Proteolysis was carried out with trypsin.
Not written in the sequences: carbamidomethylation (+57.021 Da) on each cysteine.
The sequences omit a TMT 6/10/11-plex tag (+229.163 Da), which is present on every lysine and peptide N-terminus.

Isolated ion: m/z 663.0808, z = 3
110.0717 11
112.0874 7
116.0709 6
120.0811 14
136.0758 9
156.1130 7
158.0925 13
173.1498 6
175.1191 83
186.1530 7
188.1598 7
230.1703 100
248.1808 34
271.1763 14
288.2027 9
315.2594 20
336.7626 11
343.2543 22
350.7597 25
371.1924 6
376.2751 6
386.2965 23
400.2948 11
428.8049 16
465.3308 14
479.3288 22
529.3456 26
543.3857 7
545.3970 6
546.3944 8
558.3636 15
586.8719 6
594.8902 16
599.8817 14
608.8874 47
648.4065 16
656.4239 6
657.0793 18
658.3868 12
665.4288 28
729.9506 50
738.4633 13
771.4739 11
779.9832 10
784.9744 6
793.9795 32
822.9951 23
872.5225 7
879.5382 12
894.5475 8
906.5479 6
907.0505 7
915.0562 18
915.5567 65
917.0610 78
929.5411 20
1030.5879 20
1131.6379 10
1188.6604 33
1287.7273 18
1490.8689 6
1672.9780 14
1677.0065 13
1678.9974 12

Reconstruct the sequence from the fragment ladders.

With m/z 663.0808 and charge 3+, the precursor has a neutral mass of 1986.221 Da.

Beginning at water plus a proton (19.018), read the y ions from the C-terminus:
y1 175.1191: +156.1013 = R
y2 288.2027: +113.0836 = L/I
y4 529.3456: +241.1429 = a mass that would fit L/I + Q
y5 658.3868: +129.0412 = E
y6 771.4739: +113.0871 = L/I
y7 872.5225: +101.0486 = T
y8 929.5411: +57.0186 = G
y9 1030.5879: +101.0468 = T
y10 1131.6379: +101.0500 = T
y11 1188.6604: +57.0225 = G
y12 1287.7273: +99.0669 = V
Difference between MH+ and the last y ion: 699.50 = a mass that would fit K(+229.16) + L/I, after taking off the terminal +229.16

The steps fix (699.50 Da)VGTTGTLE(241.1429 Da)LR, where a mass stands for residues that they leave open. Read L as L or I.

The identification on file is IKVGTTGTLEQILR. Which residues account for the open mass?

699.50 = [TMT6plex]-IK[TMT6plex] (calculated 699.505)
241.1429 = QI (calculated 241.143)
Its calculated mass is 1986.224 Da, and the precursor gives 1986.221.

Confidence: near certain, 99%
Fragment ions: 230.1703 -> tag ion; 175.1191 -> y1+; 729.9506 -> b10++; 608.8874 -> b8++; 1188.6604 -> y11+; 793.9795 -> b11++; 665.4288 -> b9++; 529.3456 -> y4+; 350.7597 -> b2++; 822.9951 -> y13++; 479.3288 -> b5++; 343.2543 -> b1+; 1030.5879 -> y9+; 929.5411 -> y8+; 315.2594 -> a1+; 1287.7273 -> y12+; 657.0793 -> precursor-H2O+++; 428.8049 -> b4++; 558.3636 -> b7++; 271.1763 -> y2-NH3+; 599.8817 -> b8-H2O++; 158.0925 -> y1-NH3+; 658.3868 -> y5+; 400.2948 -> b3++; 771.4739 -> y6+; 1131.6379 -> y10+; 288.2027 -> y2+; 872.5225 -> y7+; 112.0874 -> Imm-R-NH3; 371.1924 -> internal LEQ; 656.4239 -> b9-H2O++; 784.9744 -> b11-H2O++